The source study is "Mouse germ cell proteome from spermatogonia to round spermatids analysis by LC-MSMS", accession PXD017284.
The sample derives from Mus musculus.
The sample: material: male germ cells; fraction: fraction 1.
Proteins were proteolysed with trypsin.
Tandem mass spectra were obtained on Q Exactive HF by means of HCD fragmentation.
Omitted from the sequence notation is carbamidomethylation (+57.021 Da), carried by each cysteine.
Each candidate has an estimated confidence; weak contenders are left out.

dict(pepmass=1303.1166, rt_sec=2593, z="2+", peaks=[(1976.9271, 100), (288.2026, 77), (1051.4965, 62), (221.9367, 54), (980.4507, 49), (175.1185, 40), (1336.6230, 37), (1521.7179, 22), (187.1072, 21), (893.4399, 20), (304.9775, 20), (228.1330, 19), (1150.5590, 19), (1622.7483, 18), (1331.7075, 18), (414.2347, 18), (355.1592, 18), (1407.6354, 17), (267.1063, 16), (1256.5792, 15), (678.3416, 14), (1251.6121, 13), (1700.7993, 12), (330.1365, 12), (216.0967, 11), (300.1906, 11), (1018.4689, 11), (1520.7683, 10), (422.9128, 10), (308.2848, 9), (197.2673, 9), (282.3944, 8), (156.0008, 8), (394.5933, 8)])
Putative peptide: SVLNSQPEQTNAGEVASSQSSTDLR
Conf.: 0.99
Not ruled out: n/a
Molecular formula: C104H173N33O45 | Calculated monoisotopic mass: 2604.2263 Da | Precursor mass error: -2.9 ppm | Share of listed intensity explained: 71% | Cleavages seen: 14 of 24 | From protein: Histone-lysine N-methyltransferase NSD3 (Nsd3, Q6P2L6) | Position in protein: 424-448 | Taxon: Mus musculus | Order not shown by the fragments: S1-V2, S5-Q6, P7-Q9, N11-A12, G13-E14, S18-Q19, S20-D23
Fragment annotation: 1976.9271 -> y19+, 288.2026 -> y2+, 1051.4965 -> y10+, 980.4507 -> y9+, 175.1185 -> y1+, 1336.6230 -> y13+, 1521.7179 -> y15+, 187.1072 -> b2+, 893.4399 -> y8+, 228.1330 -> int LN, 1150.5590 -> y11+, 1622.7483 -> y16+, 414.2347 -> b4+, 355.1592 -> int QPE, 678.3416 -> y6+, 1251.6121 -> b12-H2O+, 216.0967 -> int SQ, 300.1906 -> b3+